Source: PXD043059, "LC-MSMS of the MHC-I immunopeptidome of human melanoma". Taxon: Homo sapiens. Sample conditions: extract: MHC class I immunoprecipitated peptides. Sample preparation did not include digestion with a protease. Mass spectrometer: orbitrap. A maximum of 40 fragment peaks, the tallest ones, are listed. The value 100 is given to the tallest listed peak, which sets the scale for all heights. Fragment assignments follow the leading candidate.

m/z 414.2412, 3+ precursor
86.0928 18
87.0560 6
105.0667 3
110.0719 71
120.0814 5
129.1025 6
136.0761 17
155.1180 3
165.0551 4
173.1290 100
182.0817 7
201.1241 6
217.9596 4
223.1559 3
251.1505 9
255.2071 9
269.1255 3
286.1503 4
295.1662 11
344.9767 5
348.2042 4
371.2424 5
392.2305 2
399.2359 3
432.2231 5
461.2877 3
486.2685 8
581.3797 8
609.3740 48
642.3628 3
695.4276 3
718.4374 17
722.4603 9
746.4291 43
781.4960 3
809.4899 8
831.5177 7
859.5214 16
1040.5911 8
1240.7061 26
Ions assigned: Imm-H = 110.0719, Imm-Y = 136.0761, a2 = 173.1290, y1 = 182.0817, b2 = 201.1241, internal LH-CO = 223.1559, internal LH = 251.1505, internal ER = 286.1503, y2 = 295.1662, internal PLH = 348.2042, internal IER = 399.2359, y3 = 432.2231, internal LPLH = 461.2877, b4 = 486.2685, y5 = 642.3628, a7 = 781.4960, b7 = 809.4899, y8 = 1040.5911, precursor = 1240.7061
Interpretation: SIERLPLHLY (secure)
Error: +3.4 ppm
Backbone bonds with an ion: 6 of 9
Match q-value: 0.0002
From protein: E3 ubiquitin-protein ligase HECTD1 (HECTD1, Q9ULT8)
Protein positions: 974-983
Observed mass: 1239.702 Da